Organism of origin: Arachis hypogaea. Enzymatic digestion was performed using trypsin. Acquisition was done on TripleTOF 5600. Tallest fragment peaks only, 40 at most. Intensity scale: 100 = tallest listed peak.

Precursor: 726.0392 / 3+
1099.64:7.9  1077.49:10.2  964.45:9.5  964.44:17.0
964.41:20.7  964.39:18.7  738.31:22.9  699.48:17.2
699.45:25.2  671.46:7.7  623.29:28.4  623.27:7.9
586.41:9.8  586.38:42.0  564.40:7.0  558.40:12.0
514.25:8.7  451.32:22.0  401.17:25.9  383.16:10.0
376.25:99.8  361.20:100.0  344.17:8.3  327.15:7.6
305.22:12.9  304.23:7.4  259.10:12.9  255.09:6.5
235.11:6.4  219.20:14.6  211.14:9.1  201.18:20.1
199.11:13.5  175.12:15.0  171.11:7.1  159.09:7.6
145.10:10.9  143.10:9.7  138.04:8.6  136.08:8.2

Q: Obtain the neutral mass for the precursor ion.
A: Applying (m/z − 1.00728) × 3 yields 2175.096 Da.

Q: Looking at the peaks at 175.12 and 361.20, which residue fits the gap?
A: That is a gap of 186.08, so it matches tryptophan (W) (residue mass 186.08).

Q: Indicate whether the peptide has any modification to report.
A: Yes, report an iTRAQ 8-plex tag on the N-terminus and deamidation on N12.

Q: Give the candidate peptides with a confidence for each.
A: (+304.21)-APILPTSDLPEN(+0.98)FDWR
Est. probability: 99%

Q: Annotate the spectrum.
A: imm(W) (159.09); y1+ (175.12); PI internal (211.14); y2-NH3+ (344.17); y2+ (361.20); b1+ (376.25); PTSD internal (401.17); PTSDL internal (514.25); a3+ (558.40); b3+ (586.38); y4+ (623.29); b4+ (699.48); y5+ (738.31); y7+ (964.41); y8+ (1077.49); b8+ (1099.64)

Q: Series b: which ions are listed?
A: b1, b3, b4 and b8.

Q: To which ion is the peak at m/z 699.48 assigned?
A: That peak, m/z 699.48, is b4+: the first 4 residues (APIL), charge 1+.